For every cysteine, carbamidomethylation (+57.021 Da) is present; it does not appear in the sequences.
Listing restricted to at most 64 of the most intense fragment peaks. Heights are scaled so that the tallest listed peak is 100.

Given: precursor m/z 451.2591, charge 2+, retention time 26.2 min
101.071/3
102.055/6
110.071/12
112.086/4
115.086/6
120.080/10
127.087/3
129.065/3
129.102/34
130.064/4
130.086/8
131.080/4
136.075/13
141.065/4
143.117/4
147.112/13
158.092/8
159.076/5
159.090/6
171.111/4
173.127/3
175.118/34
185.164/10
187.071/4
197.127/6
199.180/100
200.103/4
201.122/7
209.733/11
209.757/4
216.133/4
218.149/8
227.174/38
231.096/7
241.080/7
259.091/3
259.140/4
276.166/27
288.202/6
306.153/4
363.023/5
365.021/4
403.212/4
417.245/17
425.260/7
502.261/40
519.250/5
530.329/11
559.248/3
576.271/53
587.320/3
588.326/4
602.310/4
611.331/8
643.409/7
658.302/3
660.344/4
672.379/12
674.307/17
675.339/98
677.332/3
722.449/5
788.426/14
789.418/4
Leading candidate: LLVGNETR
Conf.: 99%
Alternatives: nothing close
Mods: none
Share of listed intensity explained: 51%
Bonds covered: 6 of 7
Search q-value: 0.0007
Measured neutral mass: 900.504 Da
Order not fixed by the main ion series: N5-E6
Fragment assignments: 102.055 Imm-E, 112.086 Imm-R-NH3, 158.092 y1-NH3+, 175.118 y1+, 199.180 a2+, 227.174 b2+, 231.096 internal-ET, 259.140 y2-NH3+, 276.166 y2+, 519.250 y4+, 559.248 y5-NH3+, 576.271 y5+, 675.339 y6+, 788.426 y7+

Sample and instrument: Digestion of the proteins employed trypsin. The instrument was Q Exactive HF-X.